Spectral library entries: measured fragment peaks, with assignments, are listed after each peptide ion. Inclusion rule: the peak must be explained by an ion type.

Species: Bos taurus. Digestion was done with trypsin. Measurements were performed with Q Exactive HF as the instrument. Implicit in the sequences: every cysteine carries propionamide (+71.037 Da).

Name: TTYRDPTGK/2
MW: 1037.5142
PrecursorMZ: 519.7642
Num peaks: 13
74.061 58 a1
84.081 28 immonium K-NH3
129.102 55 y1-H2O
130.087 22 y1-NH3
136.076 100 immonium Y
147.113 70 y1
186.123 12 y2-H2O
204.134 22 y2
384.221 8 y4-H2O
402.234 50 y4
637.293 47 b5
835.395 8 b7
836.422 9 y7
ID confidence: very high

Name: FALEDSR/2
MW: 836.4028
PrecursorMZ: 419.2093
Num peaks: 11
84.045 8 immonium E-H2O
86.097 67 immonium L/I
120.081 100 immonium F
175.118 30 y1
191.118 38 a2
219.112 23 b2
262.150 35 y2
377.176 9 y3
506.223 9 y4
619.305 31 y5
690.339 16 y6
ID confidence: very high